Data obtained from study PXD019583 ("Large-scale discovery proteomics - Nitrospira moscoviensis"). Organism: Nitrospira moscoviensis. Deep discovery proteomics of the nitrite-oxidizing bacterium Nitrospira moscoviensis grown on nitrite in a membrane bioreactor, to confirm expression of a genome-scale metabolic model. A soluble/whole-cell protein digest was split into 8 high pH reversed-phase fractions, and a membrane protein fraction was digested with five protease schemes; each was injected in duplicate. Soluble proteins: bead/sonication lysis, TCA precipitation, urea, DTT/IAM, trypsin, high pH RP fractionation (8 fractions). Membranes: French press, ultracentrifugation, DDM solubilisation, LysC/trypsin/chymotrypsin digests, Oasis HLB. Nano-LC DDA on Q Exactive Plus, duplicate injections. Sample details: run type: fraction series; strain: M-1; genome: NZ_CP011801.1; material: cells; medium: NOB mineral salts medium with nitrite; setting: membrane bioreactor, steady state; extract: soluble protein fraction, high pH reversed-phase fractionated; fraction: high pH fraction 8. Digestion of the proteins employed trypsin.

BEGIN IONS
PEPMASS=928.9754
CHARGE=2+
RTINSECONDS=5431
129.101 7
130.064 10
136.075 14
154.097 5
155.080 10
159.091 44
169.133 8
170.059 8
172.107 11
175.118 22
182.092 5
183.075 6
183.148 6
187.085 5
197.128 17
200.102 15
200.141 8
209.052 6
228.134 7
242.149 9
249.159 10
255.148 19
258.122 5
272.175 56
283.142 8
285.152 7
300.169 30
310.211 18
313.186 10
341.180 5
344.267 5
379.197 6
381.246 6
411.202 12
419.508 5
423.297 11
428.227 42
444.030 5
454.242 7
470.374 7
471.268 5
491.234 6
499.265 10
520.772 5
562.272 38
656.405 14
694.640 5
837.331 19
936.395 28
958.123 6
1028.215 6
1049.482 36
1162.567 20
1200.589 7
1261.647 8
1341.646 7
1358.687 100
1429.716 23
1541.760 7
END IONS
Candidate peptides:
* WLQAPVLLVC(cam)DAGGMAR	99%
Precursor mass error: -4.0 ppm | Intensity explained: 71% | Cleavages seen: 10 of 16 | Protein match: Cobyrinate a,c-diamide synthase (cobB, A0A0K2GAQ6) | Observed mass: 1855.936 Da | Order not fixed by the main ion series: W1-L2, P5-V6, C10-D11, G13-A16
Assigned peaks: 175.118: y1 +R, 491.234: y5, 562.272: y6 +A, 837.331: y8 +C(cam)D, 936.395: y9 +V, 1049.482: y10 +L, 1162.567: y11 +L, 1358.687: y13 +PV, 1429.716: y14 +A, 300.169: b2 +WL, 428.227: b3 +Q, 499.265: b4 +A, 411.202: b3-NH3, 272.175: a2, 471.268: a4, 169.133: internal PV-CO, 172.107: internal QA-CO, 197.128: internal PV, 200.102: internal QA, 242.149: internal LQ, 310.211: internal PVL, 313.186: internal LQA, 381.246: internal APVL, 423.297: internal PVLL, 159.091: immonium W